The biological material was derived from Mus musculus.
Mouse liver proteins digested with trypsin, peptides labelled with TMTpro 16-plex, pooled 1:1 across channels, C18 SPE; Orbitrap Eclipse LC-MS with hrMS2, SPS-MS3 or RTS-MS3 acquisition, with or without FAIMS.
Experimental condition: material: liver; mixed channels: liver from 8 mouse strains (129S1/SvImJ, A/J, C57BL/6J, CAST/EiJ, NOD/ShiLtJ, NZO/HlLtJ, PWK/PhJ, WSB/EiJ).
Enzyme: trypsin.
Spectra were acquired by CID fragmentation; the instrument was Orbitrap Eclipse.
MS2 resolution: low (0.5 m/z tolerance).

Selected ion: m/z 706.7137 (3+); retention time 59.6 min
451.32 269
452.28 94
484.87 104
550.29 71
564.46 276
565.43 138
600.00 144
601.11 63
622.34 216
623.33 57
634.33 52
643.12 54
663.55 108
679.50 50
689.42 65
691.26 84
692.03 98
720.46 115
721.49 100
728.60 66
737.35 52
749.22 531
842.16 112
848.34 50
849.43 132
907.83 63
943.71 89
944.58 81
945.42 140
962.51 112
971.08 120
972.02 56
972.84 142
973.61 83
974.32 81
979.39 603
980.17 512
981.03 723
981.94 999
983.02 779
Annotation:
y1 +K[+304.2071]: 451.32
y3 +NG: 622.34
y4 +D: 737.35
y11++: 728.60
y13++ +NL: 842.16
b2 +[+304.2071]-MN: 550.29
b3 +L: 663.55
b4 +G: 720.46
b11++: 749.22
y1 iso1: 452.28
y3 iso1: 623.33
Top candidate: [+304.2071]-MNLGVGAYRDDNGK[+304.2071]
Assignment confidence: very high, 99%
Modifications: a TMTpro tag on the N-terminus and a TMTpro tag on K14
Protein match: Aspartate aminotransferase, mitochondrial (Got2, P05202)
Protein's organism: Mus musculus